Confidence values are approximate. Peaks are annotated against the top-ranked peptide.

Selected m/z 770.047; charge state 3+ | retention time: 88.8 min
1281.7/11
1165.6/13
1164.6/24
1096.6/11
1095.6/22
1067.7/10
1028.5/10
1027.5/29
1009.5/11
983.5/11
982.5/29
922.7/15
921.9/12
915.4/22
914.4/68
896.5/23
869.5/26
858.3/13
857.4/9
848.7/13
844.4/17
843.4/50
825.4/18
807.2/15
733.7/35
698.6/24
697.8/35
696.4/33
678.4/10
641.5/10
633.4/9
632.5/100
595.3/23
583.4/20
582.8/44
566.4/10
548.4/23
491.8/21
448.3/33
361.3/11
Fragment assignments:
y_3: 361.3
y_4: 448.3
y_5: 595.3
y_6: 696.4
y_7: 843.4
y_8: 914.4
y_9: 1027.5
y_17²⁺: 922.7
b_5: 869.5
b_6: 982.5
b_6²⁺: 491.8
b_7: 1095.6
b_7²⁺: 548.4
b_9: 1281.7
b_9²⁺: 641.5
b_10²⁺: 697.8
b_11²⁺: 733.7
b_12²⁺: 807.2
b_13²⁺: 857.4
b_17²⁺: 1067.7
y_6-H2O: 678.4
y_7-H2O: 825.4
y_8-H2O: 896.5
y_9-H2O: 1009.5
b_8-H2O: 1164.6
b_9-H2O²⁺: 632.5
b_13-H2O²⁺ or y_16²⁺: 848.7
y_7+i: 844.4
y_8+i: 915.4
b_6+i: 983.5
y_9+i: 1028.5
b_7+i: 1096.6
b_8-H2O+i: 1165.6
First choice: [iTRAQ8plex]-C[Carbamidomethyl]FAADIISVLAM[Oxidation]TM[Oxidation]SGER
Match probability: 99%
Modifications: an iTRAQ 8-plex tag on the N-terminus, carbamidomethylation on C1, oxidation on M12 and oxidation on M14 | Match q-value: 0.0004 | Protein match: 26S proteasome non-ATPase regulatory subunit 2 (Psmd2, Q4FZT9) | Residues: 120-137 | Precursor neutral mass: 2307.119 Da | Order not shown by the fragments: F2-D5, S8-V9, G16-E17

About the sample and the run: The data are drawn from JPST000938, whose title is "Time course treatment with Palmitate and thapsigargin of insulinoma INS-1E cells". Species of origin: Rattus rattus. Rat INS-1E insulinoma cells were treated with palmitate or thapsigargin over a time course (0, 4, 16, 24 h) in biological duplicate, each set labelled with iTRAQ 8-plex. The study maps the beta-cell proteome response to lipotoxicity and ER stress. Proteolysis was carried out with trypsin. MS/MS on LTQ Orbitrap Velos, fragmentation by CID. Low-resolution MS/MS; allow 0.5 m/z on fragment masses.